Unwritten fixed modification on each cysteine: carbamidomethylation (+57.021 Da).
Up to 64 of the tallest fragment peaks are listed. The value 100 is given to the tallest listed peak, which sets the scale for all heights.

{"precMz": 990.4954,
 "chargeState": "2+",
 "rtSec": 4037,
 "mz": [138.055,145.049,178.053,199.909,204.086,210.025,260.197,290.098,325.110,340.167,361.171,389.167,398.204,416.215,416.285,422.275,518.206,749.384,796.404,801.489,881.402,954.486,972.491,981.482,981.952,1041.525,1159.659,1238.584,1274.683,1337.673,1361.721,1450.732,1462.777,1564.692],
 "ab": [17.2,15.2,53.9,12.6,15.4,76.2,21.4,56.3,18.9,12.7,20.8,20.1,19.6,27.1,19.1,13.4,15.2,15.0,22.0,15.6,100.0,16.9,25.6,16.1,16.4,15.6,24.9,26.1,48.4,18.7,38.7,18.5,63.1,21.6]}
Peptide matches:
1. SSDVETSDGTSIKQEGVLK, probability 99%
PTMs: none
Molecular formula: C81H138N22O35
Theoretical neutral mass: 1978.9695 Da
Mass error: +3.4 ppm
Matched intensity: 43%
Bonds covered: 9 of 18
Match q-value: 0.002
Neutral mass: 1978.976 Da
Specificity: one end was not made by the enzyme
Fragment matches: {"y2": 260.197, "y4": 416.285, "y7": 801.489, "y11": 1159.659, "y12": 1274.683, "y13": 1361.721, "y14": 1462.777, "y15(2+)": 796.404, "b3": 290.098, "b4": 389.167, "b5": 518.206, "b15": 1564.692, "a4": 361.171, "precursor-18(2+)": 981.482}

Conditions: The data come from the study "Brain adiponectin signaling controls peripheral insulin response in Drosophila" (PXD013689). The sample under study is from Drosophila melanogaster. Recorded for this sample: material: whole larvae lysate; extract: anti-Myc immunoprecipitation. Digestion enzyme: trypsin. The experiment used Q Exactive as its mass spectrometer.